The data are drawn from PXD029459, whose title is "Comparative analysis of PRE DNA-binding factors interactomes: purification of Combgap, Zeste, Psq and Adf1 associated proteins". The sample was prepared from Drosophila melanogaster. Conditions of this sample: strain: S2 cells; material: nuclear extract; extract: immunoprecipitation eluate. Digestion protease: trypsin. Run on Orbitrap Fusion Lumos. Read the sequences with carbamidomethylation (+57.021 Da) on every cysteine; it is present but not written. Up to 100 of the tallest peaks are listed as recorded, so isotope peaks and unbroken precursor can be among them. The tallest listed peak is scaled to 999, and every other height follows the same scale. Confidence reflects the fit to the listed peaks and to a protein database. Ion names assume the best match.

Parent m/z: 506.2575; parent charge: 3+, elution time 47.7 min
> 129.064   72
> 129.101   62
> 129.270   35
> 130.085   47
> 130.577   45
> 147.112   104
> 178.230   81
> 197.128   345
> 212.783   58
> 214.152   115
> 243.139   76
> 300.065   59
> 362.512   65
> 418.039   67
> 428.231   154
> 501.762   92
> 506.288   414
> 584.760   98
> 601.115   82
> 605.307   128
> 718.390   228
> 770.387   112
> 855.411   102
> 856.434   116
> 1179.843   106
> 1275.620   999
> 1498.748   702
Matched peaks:
ion	m/z
y1	147.112
y5	605.307
y6	718.390
y7^2	428.231
y8^2	501.762
y11	1275.620
y1-H2O	129.101
y1-NH3	130.085
b10-H2O^2	584.760
a2	214.152
Putative peptide: QISDAFHLCNALK, probability 99%
Explained intensity: 44%; Source protein: Lysosomal Pro-X carboxypeptidase (38C.55, Q9VIM0); Taxon: Drosophila melanogaster; Precursor neutral mass: 1515.751 Da; Order taken from the database: Q1-I2, S3-A5, C9-L12